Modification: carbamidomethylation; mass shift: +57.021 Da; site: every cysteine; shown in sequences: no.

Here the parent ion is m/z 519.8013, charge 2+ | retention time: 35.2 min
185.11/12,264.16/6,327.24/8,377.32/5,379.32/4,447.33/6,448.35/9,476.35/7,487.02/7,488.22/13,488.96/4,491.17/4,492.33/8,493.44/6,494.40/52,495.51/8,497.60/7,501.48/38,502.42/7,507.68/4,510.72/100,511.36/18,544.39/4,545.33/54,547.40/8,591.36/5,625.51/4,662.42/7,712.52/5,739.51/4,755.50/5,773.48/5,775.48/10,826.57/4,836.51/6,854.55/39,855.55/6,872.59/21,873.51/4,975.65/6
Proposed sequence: R(+10)PSGVTFVR(+10) (98%)
Mods: a heavy SILAC label on R1 and a heavy SILAC label on R9
Elemental formula: C33[13C]12H75N7[15N]8O12
Monoisotopic mass: 1037.5885 Da
Organism: Staphylococcus aureus
Neutral mass: 1037.588 Da
Ions assigned: y1 at 185.11 | y7 at 775.48 | y8 at 872.59 | b2 at 264.16 | b7 at 755.50 | b8 at 854.55 | b6-NH3 at 591.36 | b8-H2O at 836.51 | a8 at 826.57 | prec-H2O^2 at 510.72 | y8 13C at 873.51

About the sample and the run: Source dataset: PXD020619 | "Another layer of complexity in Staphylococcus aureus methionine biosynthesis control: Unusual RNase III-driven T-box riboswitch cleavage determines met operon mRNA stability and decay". Organism: Staphylococcus aureus subsp. aureus str. Newman. Peptides were generated by digestion with trypsin. Note that fragmentation was by CID. Fragments were measured at unit resolution, so match them within 0.5 m/z.